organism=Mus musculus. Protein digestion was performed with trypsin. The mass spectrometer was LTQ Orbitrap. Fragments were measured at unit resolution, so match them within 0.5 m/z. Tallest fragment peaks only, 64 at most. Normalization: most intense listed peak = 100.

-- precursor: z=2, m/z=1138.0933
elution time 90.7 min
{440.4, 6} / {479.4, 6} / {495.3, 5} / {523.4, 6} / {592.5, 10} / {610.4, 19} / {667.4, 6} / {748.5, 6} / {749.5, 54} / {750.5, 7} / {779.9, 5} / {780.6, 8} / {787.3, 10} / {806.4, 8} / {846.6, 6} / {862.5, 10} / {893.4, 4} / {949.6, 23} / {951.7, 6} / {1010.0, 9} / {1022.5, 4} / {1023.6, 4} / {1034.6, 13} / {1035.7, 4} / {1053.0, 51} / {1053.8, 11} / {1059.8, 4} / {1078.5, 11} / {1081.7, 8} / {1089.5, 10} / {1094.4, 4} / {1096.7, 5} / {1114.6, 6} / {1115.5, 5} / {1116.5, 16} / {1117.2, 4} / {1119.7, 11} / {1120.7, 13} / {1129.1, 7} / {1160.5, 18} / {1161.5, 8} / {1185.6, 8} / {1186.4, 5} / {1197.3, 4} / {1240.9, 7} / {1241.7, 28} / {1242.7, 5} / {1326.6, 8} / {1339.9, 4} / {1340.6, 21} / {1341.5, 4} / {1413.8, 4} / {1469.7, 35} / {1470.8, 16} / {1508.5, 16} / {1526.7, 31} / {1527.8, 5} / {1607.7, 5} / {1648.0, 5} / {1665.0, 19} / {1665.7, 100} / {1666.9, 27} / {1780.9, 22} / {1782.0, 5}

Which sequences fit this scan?
LGPGGLDPVEVYESLPEELQK[+6.0201]
Probability: 99%

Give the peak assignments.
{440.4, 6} [none] / {479.4, 6} [none] / {495.3, 5} [b6] / {523.4, 6} [y4] / {592.5, 10} [b7-H2O] / {610.4, 19} [b7] / {667.4, 6} [none] / {748.5, 6} [none] / {749.5, 54} [y6] / {750.5, 7} [y6 M+1] / {779.9, 5} [none] / {780.6, 8} [none] / {787.3, 10} [none] / {806.4, 8} [b9] / {846.6, 6} [none] / {862.5, 10} [y7] / {893.4, 4} [none] / {949.6, 23} [y8] / {951.7, 6} [none] / {1010.0, 9} [none] / {1022.5, 4} [none] / {1023.6, 4} [none] / {1034.6, 13} [b11] / {1035.7, 4} [b11 M+1] / {1053.0, 51} [y19^2+] / {1053.8, 11} [none] / {1059.8, 4} [none] / {1078.5, 11} [y9] / {1081.7, 8} [y20^2+] / {1089.5, 10} [none] / {1094.4, 4} [none] / {1096.7, 5} [none] / {1114.6, 6} [none] / {1115.5, 5} [none] / {1116.5, 16} [none] / {1117.2, 4} [none] / {1119.7, 11} [none] / {1120.7, 13} [none] / {1129.1, 7} [prec-H2O^2+] / {1160.5, 18} [none] / {1161.5, 8} [none] / {1185.6, 8} [none] / {1186.4, 5} [none] / {1197.3, 4} [none] / {1240.9, 7} [none] / {1241.7, 28} [y10] / {1242.7, 5} [y10 M+1] / {1326.6, 8} [b13] / {1339.9, 4} [none] / {1340.6, 21} [y11] / {1341.5, 4} [y11 M+1] / {1413.8, 4} [b14] / {1469.7, 35} [y12] / {1470.8, 16} [y12 M+1] / {1508.5, 16} [none] / {1526.7, 31} [b15] / {1527.8, 5} [b15 M+1] / {1607.7, 5} [none] / {1648.0, 5} [y14-H2O] / {1665.0, 19} [none] / {1665.7, 100} [y14] / {1666.9, 27} [y14 M+1] / {1780.9, 22} [y15] / {1782.0, 5} [y15 M+1]